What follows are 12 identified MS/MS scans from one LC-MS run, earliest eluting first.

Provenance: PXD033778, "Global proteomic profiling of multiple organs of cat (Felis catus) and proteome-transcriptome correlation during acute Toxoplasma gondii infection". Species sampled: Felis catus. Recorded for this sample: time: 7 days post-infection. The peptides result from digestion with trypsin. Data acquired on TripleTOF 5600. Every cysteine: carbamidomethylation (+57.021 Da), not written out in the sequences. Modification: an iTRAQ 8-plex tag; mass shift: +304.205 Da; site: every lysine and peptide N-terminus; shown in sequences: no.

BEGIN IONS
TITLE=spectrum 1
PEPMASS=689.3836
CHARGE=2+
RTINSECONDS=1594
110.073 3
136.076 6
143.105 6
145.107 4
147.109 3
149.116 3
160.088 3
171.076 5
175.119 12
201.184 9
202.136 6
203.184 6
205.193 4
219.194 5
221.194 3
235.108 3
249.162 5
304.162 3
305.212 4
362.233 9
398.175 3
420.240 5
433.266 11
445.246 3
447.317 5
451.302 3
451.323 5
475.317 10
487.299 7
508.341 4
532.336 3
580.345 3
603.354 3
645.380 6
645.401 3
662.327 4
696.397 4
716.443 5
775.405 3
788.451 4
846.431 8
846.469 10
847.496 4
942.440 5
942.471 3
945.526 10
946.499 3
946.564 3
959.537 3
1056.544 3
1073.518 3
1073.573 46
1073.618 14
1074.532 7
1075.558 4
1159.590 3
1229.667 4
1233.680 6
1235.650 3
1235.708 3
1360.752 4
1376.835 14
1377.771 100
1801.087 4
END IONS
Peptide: QVALMVQER (fairly confident)
Ions assigned: 175.12 [y1], 304.16 [y2], 305.21 [intact tag], 433.27 [b1], 532.34 [b2], 662.33 [y5], 716.44 [b4], 775.41 [y6], 846.43 [y7], 847.50 [b5], 945.53 [y8], 946.56 [b6], 1377.77 [parent]

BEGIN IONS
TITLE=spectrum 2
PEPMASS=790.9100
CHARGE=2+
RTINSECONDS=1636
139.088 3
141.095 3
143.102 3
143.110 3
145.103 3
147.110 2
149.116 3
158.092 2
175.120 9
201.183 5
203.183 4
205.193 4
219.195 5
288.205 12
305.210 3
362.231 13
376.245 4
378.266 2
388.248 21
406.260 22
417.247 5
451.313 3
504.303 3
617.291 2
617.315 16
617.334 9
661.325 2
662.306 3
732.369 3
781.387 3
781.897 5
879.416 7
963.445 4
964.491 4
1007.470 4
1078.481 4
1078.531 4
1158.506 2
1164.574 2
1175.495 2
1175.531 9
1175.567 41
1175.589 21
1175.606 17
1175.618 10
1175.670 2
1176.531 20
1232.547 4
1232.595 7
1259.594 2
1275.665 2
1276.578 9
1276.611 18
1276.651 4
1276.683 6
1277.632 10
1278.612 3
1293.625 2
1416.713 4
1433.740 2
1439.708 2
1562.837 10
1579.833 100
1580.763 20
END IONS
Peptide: TPAQFDAEELR (confident)
Ions assigned: 158.09 [y1-NH3], 175.12 [y1], 288.21 [y2], 305.21 [intact tag], 378.27 [a1], 406.26 [b1], 417.25 [y3], 617.33 [y5], 781.90 [parent-H2O^2], 879.42 [y7], 964.49 [b6], 1007.47 [y8], 1078.53 [y9], 1164.57 [b8], 1175.57 [y10], 1276.61 [b9-NH3], 1293.63 [b9]

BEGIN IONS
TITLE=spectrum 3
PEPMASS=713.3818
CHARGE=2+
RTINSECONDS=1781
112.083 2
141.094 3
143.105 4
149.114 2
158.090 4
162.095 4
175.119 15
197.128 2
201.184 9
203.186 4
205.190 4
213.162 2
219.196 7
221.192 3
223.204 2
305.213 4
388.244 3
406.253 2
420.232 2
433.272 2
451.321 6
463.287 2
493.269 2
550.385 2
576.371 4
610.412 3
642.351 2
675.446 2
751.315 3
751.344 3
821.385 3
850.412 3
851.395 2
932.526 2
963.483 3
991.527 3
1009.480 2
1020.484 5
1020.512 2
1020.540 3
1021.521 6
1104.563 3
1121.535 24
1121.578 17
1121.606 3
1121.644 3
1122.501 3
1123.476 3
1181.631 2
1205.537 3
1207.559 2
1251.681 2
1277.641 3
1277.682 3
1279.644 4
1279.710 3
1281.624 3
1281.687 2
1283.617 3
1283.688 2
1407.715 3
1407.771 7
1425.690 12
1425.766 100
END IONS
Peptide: TGLVSSTWDR (fairly confident)
Ions assigned: 158.09 [y1-NH3], 175.12 [y1], 305.21 [intact tag], 406.25 [b1], 463.29 [b2], 576.37 [b3], 675.45 [b4], 751.34 [y6], 850.41 [y7], 932.53 [b7-H2O], 963.48 [y8], 1020.51 [y9], 1251.68 [b9], 1425.77 [parent]

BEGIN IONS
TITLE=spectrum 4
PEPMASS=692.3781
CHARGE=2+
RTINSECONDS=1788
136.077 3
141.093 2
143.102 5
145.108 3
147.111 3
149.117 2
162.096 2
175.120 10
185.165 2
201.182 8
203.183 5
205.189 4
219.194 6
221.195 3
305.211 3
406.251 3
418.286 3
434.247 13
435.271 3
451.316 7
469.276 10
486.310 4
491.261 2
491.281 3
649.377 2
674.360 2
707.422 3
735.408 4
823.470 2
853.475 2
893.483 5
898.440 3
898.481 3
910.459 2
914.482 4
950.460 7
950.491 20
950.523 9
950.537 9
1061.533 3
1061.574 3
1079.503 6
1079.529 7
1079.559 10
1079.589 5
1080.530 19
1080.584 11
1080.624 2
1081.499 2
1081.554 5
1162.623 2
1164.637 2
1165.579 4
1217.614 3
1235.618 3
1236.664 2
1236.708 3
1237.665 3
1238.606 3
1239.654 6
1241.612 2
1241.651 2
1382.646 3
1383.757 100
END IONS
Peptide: EGPFYPTLR (confident)
Ions assigned: 136.08 [imm Y], 175.12 [y1], 469.28 [y4-NH3], 486.31 [y4], 491.28 [b2], 649.38 [y5], 735.41 [b4], 893.48 [y7], 898.48 [b5], 950.52 [y8]

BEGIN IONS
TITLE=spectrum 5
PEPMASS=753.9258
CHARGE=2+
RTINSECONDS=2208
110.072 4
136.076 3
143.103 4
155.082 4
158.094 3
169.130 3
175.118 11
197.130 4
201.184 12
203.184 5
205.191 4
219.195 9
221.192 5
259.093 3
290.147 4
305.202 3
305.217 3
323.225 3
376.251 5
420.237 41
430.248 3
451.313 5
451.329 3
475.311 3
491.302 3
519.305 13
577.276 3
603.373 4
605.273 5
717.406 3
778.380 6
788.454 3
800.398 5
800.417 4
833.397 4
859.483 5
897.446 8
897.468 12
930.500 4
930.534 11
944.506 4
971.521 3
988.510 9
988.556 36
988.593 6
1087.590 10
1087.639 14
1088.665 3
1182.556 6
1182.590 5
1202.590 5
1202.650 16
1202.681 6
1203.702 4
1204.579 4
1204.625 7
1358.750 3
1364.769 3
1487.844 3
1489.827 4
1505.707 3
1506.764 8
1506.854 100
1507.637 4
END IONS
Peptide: DVPTGGIFQLR (fairly confident)
Ions assigned: 158.09 [y1-NH3], 175.12 [y1], 420.24 [b1], 519.31 [b2], 717.41 [b4], 971.52 [y9-NH3], 988.56 [y9], 1506.85 [parent]

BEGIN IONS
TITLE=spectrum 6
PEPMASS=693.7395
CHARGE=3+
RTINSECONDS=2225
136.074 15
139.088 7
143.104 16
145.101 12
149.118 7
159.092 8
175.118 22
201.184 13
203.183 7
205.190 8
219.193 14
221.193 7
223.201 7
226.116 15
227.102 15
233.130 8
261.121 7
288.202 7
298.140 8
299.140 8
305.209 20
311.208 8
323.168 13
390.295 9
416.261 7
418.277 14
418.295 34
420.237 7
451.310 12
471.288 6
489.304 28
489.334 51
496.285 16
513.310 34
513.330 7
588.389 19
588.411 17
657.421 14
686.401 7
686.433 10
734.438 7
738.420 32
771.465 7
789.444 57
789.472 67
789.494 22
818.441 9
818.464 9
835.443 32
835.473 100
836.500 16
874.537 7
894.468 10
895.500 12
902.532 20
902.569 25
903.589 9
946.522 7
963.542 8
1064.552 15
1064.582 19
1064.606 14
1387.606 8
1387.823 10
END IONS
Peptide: IAVSNIITQPPQPGAIR (confident)
Ions assigned: 175.12 [y1], 226.12 [internal QP], 288.20 [y2], 305.21 [intact tag], 323.17 [internal QPP], 390.30 [a1], 416.26 [y4], 418.30 [b1], 489.33 [b2], 496.29 [y5-NH3], 513.31 [y5], 588.41 [b3], 657.42 [b4-H2O], 738.42 [y7], 771.47 [b5-H2O], 789.47 [b5], 818.44 [y8-NH3], 835.47 [y8], 902.57 [b6], 946.52 [y9-NH3], 963.54 [y9], 1064.58 [y10]

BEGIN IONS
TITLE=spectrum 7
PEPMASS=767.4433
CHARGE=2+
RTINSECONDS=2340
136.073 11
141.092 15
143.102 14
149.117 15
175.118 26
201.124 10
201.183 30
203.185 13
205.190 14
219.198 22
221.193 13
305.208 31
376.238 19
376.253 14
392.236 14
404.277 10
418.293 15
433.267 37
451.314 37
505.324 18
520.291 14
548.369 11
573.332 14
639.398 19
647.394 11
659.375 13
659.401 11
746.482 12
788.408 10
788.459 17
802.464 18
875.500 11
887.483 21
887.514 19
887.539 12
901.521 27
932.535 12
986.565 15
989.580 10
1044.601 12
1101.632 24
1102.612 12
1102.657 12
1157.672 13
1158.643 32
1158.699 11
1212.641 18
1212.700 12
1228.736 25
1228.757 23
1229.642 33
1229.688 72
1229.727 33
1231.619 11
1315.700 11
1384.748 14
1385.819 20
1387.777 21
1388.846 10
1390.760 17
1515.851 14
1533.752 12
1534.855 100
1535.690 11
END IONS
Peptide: QSILEGLNLSR (fairly confident)
Ions assigned: 175.12 [y1], 433.27 [b1], 659.38 [y6], 746.48 [b4], 875.50 [b5], 901.52 [y8], 932.54 [b6], 1101.63 [y10]

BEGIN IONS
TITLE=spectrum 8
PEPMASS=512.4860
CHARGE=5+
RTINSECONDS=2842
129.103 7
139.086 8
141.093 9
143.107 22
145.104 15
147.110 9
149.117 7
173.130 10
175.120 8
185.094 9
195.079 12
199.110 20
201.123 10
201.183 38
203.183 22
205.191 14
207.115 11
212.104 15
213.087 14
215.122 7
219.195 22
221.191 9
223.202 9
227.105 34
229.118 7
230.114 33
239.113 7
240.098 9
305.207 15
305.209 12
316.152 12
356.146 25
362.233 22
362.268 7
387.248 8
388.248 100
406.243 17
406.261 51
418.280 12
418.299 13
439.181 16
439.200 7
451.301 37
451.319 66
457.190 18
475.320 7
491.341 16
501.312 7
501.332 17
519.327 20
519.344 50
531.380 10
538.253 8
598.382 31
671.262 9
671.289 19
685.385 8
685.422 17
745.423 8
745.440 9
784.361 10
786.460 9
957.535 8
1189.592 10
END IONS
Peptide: TLPEETVDLITQQTSFK (fairly confident)
Ions assigned: 316.15 [internal TVD], 356.15 [internal PEE], 406.26 [b1], 451.32 [y1], 457.19 [internal PEET], 491.34 [a2], 501.33 [b2-H2O], 519.34 [b2], 598.38 [y2], 671.29 [internal PEETVD], 685.42 [y3], 745.44 [b4], 786.46 [y4], 957.54 [b6-H2O]

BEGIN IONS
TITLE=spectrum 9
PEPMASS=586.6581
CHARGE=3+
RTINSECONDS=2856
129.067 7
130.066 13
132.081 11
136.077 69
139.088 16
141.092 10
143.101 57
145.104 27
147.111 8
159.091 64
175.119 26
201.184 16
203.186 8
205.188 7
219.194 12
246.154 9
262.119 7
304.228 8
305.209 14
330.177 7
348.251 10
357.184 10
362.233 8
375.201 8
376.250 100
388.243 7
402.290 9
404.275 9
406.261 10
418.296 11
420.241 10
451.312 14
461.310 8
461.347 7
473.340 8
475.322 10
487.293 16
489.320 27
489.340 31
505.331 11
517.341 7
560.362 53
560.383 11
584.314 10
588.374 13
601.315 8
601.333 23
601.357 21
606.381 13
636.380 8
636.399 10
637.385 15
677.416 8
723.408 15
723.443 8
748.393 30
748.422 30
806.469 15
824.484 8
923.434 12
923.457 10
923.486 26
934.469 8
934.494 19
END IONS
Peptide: AIAYTWFNLQAR (confident)
Ions assigned: 136.08 [imm Y], 159.09 [imm W], 175.12 [y1], 246.15 [y2], 262.12 [internal FN], 348.25 [a1], 357.18 [y3-NH3], 375.20 [internal FNL], 376.25 [b1], 461.35 [a2], 487.29 [y4], 489.34 [b2], 560.36 [b3], 584.31 [y5-NH3], 601.33 [y5], 723.44 [b4], 748.42 [y6], 806.47 [b5-H2O], 824.48 [b5], 934.49 [y7]

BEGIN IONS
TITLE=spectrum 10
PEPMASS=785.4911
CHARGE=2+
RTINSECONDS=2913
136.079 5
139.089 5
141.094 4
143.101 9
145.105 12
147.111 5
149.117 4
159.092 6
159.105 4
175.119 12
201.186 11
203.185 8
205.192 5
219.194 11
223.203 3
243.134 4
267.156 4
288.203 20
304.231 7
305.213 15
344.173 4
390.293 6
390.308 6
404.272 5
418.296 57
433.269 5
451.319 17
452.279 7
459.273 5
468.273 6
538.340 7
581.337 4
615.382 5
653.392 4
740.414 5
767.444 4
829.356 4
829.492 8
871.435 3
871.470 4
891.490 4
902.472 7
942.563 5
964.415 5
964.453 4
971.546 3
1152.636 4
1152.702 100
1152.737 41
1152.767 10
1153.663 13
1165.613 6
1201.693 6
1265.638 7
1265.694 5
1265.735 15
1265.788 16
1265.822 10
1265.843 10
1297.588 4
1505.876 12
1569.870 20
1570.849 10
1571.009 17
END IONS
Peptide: LPLISVALVQGR (fairly confident)
Ions assigned: 175.12 [y1], 305.21 [intact tag], 390.31 [a1], 418.30 [b1], 459.27 [y4], 829.49 [y8], 942.56 [y9], 1152.70 [y11]

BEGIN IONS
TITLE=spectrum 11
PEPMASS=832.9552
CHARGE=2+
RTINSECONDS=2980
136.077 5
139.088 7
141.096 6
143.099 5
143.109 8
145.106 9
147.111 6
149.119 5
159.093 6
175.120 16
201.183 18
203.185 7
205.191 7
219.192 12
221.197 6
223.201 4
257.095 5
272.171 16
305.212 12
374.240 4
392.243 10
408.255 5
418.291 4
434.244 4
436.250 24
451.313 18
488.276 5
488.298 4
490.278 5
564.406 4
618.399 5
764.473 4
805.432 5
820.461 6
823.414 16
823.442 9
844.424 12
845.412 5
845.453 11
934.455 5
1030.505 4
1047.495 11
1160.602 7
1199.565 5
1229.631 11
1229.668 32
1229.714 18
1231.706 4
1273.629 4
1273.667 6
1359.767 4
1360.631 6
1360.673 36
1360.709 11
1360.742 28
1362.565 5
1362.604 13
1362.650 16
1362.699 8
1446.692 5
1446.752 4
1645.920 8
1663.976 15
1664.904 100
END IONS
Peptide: SLLSDVEELAER (fairly confident)
Ions assigned: 175.12 [y1], 305.21 [intact tag], 392.24 [b1], 488.28 [y4], 820.46 [b5], 845.45 [y7], 1047.50 [y9], 1160.60 [y10], 1273.67 [y11], 1664.90 [parent]

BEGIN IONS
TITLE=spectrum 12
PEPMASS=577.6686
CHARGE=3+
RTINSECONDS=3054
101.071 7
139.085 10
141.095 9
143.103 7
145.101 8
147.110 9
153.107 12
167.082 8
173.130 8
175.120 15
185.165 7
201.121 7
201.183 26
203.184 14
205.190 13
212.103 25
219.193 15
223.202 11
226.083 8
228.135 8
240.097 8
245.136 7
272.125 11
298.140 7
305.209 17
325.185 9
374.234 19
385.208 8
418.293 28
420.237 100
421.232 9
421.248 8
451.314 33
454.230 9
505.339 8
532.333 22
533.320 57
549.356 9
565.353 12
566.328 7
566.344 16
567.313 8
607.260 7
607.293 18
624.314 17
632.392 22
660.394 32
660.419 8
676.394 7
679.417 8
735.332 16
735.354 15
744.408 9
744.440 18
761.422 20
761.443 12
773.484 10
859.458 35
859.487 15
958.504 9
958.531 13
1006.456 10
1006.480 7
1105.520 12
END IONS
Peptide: LNQLVDSLQQLR (confident)
Ions assigned: 101.07 [imm Q], 175.12 [y1], 305.21 [intact tag], 418.29 [b1], 421.23 [y7-H2O^2], 532.33 [b2], 632.39 [a3], 660.39 [b3], 744.44 [y6], 773.48 [b4], 859.46 [y7], 958.53 [y8]